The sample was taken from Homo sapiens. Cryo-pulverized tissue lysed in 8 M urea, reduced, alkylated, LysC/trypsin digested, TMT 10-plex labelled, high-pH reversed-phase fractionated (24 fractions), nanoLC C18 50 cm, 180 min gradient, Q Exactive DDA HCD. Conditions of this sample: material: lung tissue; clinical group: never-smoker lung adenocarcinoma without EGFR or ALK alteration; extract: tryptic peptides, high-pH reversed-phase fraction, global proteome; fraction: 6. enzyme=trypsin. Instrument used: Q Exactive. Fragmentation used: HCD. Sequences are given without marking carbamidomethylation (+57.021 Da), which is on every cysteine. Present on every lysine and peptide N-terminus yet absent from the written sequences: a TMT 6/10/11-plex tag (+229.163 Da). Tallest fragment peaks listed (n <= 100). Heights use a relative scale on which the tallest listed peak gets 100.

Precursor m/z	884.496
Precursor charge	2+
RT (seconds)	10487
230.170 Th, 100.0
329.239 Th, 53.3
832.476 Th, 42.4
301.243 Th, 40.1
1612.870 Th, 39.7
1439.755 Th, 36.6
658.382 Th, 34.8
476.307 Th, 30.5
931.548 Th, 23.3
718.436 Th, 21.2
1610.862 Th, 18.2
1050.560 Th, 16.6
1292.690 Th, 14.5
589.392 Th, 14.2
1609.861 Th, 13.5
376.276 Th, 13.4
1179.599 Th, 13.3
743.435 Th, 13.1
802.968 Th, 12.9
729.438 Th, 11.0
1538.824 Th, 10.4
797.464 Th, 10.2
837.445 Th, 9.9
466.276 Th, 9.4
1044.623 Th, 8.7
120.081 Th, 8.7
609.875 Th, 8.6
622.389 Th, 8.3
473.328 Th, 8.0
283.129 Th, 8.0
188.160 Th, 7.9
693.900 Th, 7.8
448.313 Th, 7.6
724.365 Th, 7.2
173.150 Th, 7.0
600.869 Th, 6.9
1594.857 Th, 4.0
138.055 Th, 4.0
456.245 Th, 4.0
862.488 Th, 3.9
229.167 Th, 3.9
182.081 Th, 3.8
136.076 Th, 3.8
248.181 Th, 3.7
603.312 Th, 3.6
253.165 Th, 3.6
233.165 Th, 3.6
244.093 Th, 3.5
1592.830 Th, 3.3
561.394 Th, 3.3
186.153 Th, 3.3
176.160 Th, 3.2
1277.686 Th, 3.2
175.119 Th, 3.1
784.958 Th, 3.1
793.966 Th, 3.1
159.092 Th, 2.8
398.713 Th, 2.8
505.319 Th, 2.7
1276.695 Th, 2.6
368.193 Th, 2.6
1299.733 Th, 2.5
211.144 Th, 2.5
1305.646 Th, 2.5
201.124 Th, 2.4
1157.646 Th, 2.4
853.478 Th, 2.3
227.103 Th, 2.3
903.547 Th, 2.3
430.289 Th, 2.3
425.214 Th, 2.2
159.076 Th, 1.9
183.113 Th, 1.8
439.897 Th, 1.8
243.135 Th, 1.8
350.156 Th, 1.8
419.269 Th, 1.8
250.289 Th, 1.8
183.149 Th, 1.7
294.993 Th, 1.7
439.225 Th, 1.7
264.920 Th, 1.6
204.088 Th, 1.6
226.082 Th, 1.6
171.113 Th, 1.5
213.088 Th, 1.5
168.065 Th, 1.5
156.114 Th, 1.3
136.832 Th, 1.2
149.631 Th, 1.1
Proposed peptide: VFLENVIRDAVTY
Certainty: 0.99
Chemical formula: C79[13C]4H131N18[15N]O23
Monoisotopic mass: 1766.9770 Da
Intensity explained: 66%
Bonds covered: 12 of 12
From protein: Histone H4 (H4C1, P62805)
Annotation: 182.081 y1, 283.129 y2, 724.365 y6, 837.445 y7, 1050.560 y9, 1179.599 y10, 1292.690 y11, 1439.755 y12, 329.239 b1, 476.307 b2, 589.392 b3, 718.436 b4, 832.476 b5, 931.548 b6, 1044.623 b7, 600.869 b8(2+), 658.382 b9(2+), 693.900 b10(2+), 743.435 b11(2+), 793.966 b12(2+), 784.958 b12-H2O(2+), 301.243 a1, 448.313 a2, 561.394 a3, 903.547 a6, 171.113 int AV, 183.113 int VT-H2O, 201.124 int VT, 226.082 int EN-H2O, 243.135 int LE, 244.093 int EN, 456.245 int LENV, 120.081 F immonium, 136.076 Y immonium, 230.170 intact tag